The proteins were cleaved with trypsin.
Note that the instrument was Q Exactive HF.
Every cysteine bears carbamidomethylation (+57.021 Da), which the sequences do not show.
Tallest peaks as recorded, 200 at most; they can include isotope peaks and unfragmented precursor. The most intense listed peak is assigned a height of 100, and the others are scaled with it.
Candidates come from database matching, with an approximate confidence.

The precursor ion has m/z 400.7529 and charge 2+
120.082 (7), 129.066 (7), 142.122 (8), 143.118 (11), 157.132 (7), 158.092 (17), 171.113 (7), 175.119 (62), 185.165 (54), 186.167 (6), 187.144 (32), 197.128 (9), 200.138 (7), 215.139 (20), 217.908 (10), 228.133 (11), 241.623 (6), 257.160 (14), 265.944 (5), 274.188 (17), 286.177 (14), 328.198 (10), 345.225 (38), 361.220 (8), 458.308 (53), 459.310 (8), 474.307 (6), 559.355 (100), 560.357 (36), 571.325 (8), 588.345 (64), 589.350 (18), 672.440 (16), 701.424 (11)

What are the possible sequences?
* GAITIAVR (0.99)

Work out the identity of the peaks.
129.066,b2
143.118,int(AV-CO)
158.092,y1-NH3
171.113,int(AV)
175.119,y1
187.144,int(IT-CO)
197.128,int(IT-H2O)
215.139,int(IT)
257.160,y2-NH3
274.188,y2
286.177,int(AIT)
328.198,y3-NH3
345.225,y3
458.308,y4
459.310,y4+i
559.355,y5
560.357,y5+i
672.440,y6